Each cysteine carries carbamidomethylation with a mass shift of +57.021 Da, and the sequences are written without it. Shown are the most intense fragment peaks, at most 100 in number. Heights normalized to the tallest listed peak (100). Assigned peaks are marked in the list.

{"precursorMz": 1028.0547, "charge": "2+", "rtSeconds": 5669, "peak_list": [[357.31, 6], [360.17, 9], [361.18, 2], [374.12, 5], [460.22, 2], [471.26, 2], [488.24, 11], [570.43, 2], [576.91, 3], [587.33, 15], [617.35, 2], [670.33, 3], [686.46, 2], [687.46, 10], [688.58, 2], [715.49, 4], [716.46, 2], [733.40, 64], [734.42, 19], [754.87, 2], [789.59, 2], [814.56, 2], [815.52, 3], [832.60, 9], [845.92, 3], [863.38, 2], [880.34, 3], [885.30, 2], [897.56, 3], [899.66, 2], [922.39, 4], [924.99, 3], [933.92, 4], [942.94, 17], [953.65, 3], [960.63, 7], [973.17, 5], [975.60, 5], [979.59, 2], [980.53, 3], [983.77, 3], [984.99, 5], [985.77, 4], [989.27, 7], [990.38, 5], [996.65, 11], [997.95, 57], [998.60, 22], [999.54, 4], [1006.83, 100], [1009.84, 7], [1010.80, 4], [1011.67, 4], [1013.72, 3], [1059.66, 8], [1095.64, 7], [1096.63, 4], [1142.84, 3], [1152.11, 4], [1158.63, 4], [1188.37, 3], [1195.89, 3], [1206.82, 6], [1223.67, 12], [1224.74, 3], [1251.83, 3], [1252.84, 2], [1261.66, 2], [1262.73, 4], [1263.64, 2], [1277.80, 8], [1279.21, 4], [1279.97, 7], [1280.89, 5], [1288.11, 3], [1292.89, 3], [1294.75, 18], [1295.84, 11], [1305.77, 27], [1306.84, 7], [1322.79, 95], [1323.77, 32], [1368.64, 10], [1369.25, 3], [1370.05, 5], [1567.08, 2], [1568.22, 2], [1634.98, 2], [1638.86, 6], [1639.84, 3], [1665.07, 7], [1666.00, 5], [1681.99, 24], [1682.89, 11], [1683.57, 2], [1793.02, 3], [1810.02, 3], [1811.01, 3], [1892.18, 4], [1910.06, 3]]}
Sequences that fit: unidentified

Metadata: The sample was sourced from Bacillus subtilis subsp. subtilis str. 168. Recorded for this sample: strain: 168 trp+; material: cells; extract: Lys-C digest; method: LTQ Orbitrap Elite, CID. Tandem mass spectra were obtained by CID. Fragment m/z values are accurate only to about 0.5.